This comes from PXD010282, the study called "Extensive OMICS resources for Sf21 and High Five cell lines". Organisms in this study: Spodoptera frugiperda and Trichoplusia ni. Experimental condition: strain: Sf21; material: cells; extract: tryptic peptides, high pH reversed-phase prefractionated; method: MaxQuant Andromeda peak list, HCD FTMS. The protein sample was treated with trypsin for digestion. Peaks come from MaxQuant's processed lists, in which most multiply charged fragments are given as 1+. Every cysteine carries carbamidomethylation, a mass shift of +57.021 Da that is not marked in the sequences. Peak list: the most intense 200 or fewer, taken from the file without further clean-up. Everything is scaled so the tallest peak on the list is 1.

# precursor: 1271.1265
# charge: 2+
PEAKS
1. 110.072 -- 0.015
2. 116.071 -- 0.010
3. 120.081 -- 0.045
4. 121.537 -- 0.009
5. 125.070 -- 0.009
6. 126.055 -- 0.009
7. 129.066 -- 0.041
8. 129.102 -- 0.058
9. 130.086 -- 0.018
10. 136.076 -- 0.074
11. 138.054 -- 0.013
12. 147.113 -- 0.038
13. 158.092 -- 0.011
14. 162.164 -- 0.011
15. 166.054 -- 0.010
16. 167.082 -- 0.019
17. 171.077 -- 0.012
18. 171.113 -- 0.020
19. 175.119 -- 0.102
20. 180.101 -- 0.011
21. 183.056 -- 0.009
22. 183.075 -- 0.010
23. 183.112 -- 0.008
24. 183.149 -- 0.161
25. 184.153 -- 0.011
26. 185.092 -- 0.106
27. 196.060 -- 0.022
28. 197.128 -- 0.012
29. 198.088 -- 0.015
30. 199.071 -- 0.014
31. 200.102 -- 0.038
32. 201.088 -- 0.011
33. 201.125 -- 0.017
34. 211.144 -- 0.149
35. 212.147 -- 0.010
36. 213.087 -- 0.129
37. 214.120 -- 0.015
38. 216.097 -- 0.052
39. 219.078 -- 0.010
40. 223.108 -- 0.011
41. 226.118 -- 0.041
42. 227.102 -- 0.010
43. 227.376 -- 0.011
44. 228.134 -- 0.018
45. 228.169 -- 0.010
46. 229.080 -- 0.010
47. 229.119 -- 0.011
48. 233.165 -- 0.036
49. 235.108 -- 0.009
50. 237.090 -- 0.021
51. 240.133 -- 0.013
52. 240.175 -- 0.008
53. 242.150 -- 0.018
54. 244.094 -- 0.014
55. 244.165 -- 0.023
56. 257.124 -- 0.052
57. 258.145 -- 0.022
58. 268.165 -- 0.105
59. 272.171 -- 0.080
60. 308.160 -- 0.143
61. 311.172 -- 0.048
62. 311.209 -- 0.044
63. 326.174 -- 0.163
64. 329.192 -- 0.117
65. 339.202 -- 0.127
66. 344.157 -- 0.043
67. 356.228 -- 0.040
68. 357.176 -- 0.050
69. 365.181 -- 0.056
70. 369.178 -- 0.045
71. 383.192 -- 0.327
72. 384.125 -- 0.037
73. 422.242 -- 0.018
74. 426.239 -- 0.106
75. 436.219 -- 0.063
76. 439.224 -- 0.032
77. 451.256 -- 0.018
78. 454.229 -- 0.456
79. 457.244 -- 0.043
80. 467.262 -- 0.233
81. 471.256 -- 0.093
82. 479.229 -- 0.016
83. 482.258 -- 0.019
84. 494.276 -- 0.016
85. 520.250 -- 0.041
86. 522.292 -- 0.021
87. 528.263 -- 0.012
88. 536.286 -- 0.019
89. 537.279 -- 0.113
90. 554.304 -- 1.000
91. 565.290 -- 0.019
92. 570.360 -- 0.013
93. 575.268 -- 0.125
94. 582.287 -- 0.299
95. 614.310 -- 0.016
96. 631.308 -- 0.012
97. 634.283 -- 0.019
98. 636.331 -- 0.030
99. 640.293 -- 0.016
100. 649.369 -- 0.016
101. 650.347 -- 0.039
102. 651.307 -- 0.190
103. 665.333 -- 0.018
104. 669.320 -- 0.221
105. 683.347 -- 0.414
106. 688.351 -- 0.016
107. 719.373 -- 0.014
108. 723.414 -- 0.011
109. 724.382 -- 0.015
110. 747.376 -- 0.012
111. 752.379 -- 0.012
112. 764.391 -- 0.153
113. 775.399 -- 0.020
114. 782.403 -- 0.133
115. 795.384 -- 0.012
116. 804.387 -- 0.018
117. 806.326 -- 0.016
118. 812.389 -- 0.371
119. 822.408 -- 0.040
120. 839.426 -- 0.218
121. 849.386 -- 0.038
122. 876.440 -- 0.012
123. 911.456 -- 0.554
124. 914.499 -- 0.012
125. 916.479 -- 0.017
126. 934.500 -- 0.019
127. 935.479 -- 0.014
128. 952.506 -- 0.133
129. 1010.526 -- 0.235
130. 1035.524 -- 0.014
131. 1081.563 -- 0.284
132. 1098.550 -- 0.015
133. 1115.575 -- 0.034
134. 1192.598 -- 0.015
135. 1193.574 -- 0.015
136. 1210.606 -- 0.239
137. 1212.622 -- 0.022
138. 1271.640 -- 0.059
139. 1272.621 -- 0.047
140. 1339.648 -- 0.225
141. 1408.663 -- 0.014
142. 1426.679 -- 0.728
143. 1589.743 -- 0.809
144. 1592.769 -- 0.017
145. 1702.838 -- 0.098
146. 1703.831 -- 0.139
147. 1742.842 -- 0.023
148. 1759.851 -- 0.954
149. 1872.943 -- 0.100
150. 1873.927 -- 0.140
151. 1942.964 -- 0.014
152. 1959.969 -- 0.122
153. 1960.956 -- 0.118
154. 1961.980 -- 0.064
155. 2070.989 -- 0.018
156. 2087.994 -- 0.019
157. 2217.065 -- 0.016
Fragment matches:
| m/z | ion |
|---|---|
| 175.12 | y1 +R |
| 272.17 | y2 +P |
| 329.19 | y3 +G |
| 554.30 | y5 +PQ |
| 683.35 | y6 +E |
| 812.39 | y7 +E |
| 911.46 | y8 +V |
| 1010.53 | y9 +V |
| 1081.56 | y10 +A |
| 1210.61 | y11 +E |
| 1339.65 | y12 +E |
| 1426.68 | y13 +S |
| 1589.74 | y14 +Y |
| 1702.84 | y15 +L |
| 1759.85 | y16 +G |
| 1872.94 | y17 +L |
| 1959.97 | y18 +S |
| 213.09 | b2 +DP |
| 326.17 | b3 +L |
| 383.19 | b4 +G |
| 454.23 | b5 +A |
| 582.29 | b6 +Q |
| 669.32 | b7 +S |
| 782.40 | b8 +L |
| 839.43 | b9 +G |
| 952.51 | b10 +L |
| 1115.58 | b11 +Y |
| 158.09 | y1-NH3 |
| 537.28 | y5-NH3 |
| 665.33 | y6-H2O |
| 1192.60 | y11-H2O |
| 1193.57 | y11-NH3 |
| 1408.66 | y13-H2O |
| 2070.99 | y19-NH3 |
| 308.16 | b3-H2O |
| 365.18 | b4-H2O |
| 436.22 | b5-H2O |
| 651.31 | b7-H2O |
| 764.39 | b8-H2O |
| 934.50 | b10-H2O |
| 935.48 | b10-NH3 |
| 1098.55 | b11-NH3 |
| 185.09 | a2 |
| 129.07 | int(GA) |
| 171.11 | int(LG) |
| 183.08 | int(EA-H2O) |
| 183.11 | int(SL-H2O) |
| 183.15 | int(PL-CO) |
| 198.09 | int(QS-H2O) |
| 200.10 | int(AQ) |
| 201.09 | int(EA) |
| 201.13 | int(SL) |
| 211.14 | int(PL) |
| 216.10 | int(QS) |
| 226.12 | int(PQ) |
| 227.10 | int(EP) |
| 229.12 | int(VE) |
| 240.13 | int(SLG-H2O) |
| 242.15 | int(LGA) |
| 257.12 | int(GAQ) |
| 258.15 | int(SLG) |
| 268.17 | int(PLG) |
| 339.20 | int(PLGA) |
| 344.16 | int(GAQS) |
| 467.26 | int(PLGAQ) |
| 136.08 | immonium Y |
| 184.15 | int(PL-CO) 13C |
| 212.15 | int(PL) 13C |
| 1703.83 | y15 13C |
ID: DPLGAQSLGLYSEEAVVEEPQGPR 0.99
Modifications: none
Intensity explained: 82%
Backbone bonds with an ion: 21 of 23
Neutral mass: 2540.238 Da